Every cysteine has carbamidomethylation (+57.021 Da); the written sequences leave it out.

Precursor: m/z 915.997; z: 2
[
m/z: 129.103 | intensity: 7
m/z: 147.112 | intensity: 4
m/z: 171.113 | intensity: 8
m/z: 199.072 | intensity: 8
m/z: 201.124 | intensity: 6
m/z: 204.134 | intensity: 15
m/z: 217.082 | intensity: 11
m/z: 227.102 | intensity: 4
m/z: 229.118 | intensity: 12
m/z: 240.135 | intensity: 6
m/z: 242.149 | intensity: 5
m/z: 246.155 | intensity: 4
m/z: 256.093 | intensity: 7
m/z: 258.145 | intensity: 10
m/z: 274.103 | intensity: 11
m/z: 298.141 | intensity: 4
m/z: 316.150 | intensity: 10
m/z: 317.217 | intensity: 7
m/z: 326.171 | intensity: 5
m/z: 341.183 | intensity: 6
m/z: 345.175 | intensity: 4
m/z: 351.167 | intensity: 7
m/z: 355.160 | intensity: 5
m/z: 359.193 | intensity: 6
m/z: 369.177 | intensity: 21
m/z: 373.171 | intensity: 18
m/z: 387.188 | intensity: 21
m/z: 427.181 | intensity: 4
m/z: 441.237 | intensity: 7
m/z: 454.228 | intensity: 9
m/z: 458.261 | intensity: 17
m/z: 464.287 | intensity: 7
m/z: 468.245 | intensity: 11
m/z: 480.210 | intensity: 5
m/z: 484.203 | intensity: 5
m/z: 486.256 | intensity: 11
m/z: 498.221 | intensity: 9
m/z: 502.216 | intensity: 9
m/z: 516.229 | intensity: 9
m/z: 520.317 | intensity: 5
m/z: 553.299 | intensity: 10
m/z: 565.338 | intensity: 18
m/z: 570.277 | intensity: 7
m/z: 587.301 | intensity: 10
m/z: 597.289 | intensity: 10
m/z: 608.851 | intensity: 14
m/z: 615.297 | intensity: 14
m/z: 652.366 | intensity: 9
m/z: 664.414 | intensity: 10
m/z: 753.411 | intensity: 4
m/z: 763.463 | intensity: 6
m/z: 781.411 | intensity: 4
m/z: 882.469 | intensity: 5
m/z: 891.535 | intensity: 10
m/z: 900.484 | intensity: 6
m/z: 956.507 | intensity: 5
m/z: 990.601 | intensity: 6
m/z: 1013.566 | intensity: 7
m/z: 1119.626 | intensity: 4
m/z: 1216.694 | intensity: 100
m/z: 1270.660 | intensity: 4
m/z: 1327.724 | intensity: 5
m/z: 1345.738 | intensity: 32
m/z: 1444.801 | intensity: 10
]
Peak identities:
- y1-H2O, 129.103
- y1, 147.112
- b2, 171.113
- int SE-H2O, 199.072
- int VT, 201.124
- y2, 204.134
- int SE, 217.082
- int EP, 227.102
- int EV, 229.118
- b3-H2O, 240.135
- int GSE-H2O, 256.093
- b3, 258.145
- int GSE, 274.103
- int SEV-H2O, 298.141
- int SEV, 316.150
- y3, 317.217
- int VEP, 326.171
- a4, 359.193
- b4-H2O, 369.177
- int GSEV, 373.171
- b4, 387.188
- int PEVQ, 454.228
- a5, 458.261
- y4, 464.287
- b5-H2O, 468.245
- b5, 486.256
- int PEVQV, 553.299
- y5, 565.338
- a6, 587.301
- b6-H2O, 597.289
- y11^2, 608.851
- b6, 615.297
- int PEVQVV, 652.366
- y6, 664.414
- y7, 763.463
- y8, 891.535
- y9, 990.601
- y10, 1119.626
- y11, 1216.694
- y12-H2O, 1327.724
- y12, 1345.738
- y13, 1444.801
Proposed peptides: {"LGSEVEPEVQVVTFIGK": "99%"}
Molecular formula: C83H135N19O27; Calculated mass: 1829.9775 Da; Matched intensity: 81%; Cleavages seen: 15 of 16; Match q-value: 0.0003; From protein: Moesin/ezrin/radixin homolog 1 (PSYICH_LOCUS12471, A0A9P0D1A4); Taxon: Psylliodes chrysocephalus

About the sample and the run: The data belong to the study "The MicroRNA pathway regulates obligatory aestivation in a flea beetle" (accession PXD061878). Organism(s): Psylliodes chrysocephalus. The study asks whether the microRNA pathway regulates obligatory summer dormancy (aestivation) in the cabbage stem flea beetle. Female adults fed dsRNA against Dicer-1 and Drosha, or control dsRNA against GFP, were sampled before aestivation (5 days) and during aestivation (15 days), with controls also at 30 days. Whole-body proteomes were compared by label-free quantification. Conditions of this sample: material: whole body, adult females (pool of 4). The peptides come from proteins digested with trypsin. Instrument = Q Exactive; fragmentation = HCD.